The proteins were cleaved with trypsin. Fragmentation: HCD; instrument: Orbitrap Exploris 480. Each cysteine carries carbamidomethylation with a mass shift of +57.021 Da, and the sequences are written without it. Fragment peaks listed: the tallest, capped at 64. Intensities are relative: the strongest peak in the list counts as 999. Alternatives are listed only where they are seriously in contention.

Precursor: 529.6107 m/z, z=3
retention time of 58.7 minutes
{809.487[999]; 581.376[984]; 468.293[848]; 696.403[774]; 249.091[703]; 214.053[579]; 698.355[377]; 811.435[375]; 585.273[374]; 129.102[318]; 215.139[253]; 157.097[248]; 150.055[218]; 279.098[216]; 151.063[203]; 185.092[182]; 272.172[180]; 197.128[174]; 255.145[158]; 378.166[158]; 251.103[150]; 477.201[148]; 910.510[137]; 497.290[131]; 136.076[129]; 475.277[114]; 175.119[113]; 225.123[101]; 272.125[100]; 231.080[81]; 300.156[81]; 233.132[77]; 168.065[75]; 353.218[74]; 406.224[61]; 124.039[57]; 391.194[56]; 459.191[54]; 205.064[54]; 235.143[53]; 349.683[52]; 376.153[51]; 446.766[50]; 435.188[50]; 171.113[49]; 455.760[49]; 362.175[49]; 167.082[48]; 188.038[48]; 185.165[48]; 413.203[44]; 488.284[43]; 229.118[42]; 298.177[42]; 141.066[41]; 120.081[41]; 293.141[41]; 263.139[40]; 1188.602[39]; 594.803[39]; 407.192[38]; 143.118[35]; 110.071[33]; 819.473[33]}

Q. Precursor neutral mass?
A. 1585.810 Da, the result of (m/z minus 1.00728) times 3.

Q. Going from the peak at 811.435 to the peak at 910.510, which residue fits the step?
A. They sit 99.075 apart, and that matches valine (V) (residue mass 99.068).

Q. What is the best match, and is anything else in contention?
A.
1) ELGVDYVIIGHSER - 0.99

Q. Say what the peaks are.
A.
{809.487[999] [?]; 581.376[984] [?]; 468.293[848] [?]; 696.403[774] [?]; 249.091[703] [?]; 214.053[579] [?]; 698.355[377] [y6]; 811.435[375] [y7]; 585.273[374] [y5]; 129.102[318] [?]; 215.139[253] [a2]; 157.097[248] [?]; 150.055[218] [?]; 279.098[216] [?]; 151.063[203] [?]; 185.092[182] [?]; 272.172[180] [?]; 197.128[174] [?]; 255.145[158] [?]; 378.166[158] [int(VDY)]; 251.103[150] [?]; 477.201[148] [?]; 910.510[137] [y8]; 497.290[131] [?]; 136.076[129] [Imm-Y]; 475.277[114] [?]; 175.119[113] [y1]; 225.123[101] [b2-18]; 272.125[100] [int(GVD)]; 231.080[81] [?]; 300.156[81] [b3]; 233.132[77] [?]; 168.065[75] [?]; 353.218[74] [?]; 406.224[61] [y7^2+]; 124.039[57] [?]; 391.194[56] [y3]; 459.191[54] [?]; 205.064[54] [?]; 235.143[53] [?]; 349.683[52] [y6^2+]; 376.153[51] [?]; 446.766[50] [?]; 435.188[50] [int(GVDY)]; 171.113[49] [?]; 455.760[49] [y8^2+]; 362.175[49] [?]; 167.082[48] [?]; 188.038[48] [?]; 185.165[48] [?]; 413.203[44] [?]; 488.284[43] [?]; 229.118[42] [?]; 298.177[42] [?]; 141.066[41] [?]; 120.081[41] [?]; 293.141[41] [y5^2+]; 263.139[40] [?]; 1188.602[39] [y10]; 594.803[39] [y10^2+]; 407.192[38] [?]; 143.118[35] [?]; 110.071[33] [Imm-H]; 819.473[33] [?]}
Likely also present: TM[Oxidation]IDLPVPR (2+, m/z 529.29): b2 249.091, y2 272.172, b3 362.175, y4 468.293, b4 477.201, y5 581.376, y6 696.403, y7 809.487